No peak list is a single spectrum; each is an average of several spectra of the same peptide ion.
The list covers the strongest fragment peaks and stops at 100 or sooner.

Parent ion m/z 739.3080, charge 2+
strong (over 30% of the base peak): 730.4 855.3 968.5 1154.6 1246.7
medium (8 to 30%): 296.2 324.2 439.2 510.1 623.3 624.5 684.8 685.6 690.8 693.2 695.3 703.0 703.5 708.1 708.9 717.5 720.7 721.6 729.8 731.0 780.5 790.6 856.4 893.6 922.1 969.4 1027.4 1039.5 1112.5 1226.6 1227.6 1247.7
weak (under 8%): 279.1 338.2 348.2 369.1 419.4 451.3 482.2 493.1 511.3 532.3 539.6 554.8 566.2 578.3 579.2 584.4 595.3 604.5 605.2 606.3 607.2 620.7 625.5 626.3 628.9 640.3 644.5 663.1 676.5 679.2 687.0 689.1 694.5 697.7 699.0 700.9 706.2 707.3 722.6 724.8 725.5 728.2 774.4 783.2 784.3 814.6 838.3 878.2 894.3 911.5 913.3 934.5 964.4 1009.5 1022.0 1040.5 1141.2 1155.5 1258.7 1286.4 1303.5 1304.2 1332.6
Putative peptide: C(+57.02)YDAIC(+57.02)EDLYR
ID confidence: 0.99
Mods: carbamidomethylation on C1 and carbamidomethylation on C6
Molecular formula: C62H92N16O22S2
Calculated monoisotopic mass: 1476.6014 Da
From protein: RNA polymerase II subunit A C-terminal domain phosphatase ssu72 (ssu72, O42868)
Protein's organism: Schizosaccharomyces pombe
Stretches of unproven order: C1-Y2
Peak labels: a2 (296.2), b2 (324.2), y2 (338.2), b3 (439.2), y3 (451.3), a4 (482.2), b4 (510.1), b4 13C (511.3), y4 (566.2), b5-H2O (605.2), b5 (623.3), y5 (695.3), precursor-H2O²⁺ (730.4), b6 (783.2), y6 (855.3), y6 13C (856.4), b7-H2O (894.3), y7 (968.5), y7 13C (969.4), b8-H2O (1009.5), b8 (1027.4), y8 (1039.5), y8 13C (1040.5), a9 (1112.5), y9 (1154.6), y9 13C (1155.5), b10 (1303.5)

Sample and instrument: The biological source of the sample is Schizosaccharomyces pombe. Which fragmentation method? CID. Expect fragment mass errors of up to 0.5 m/z.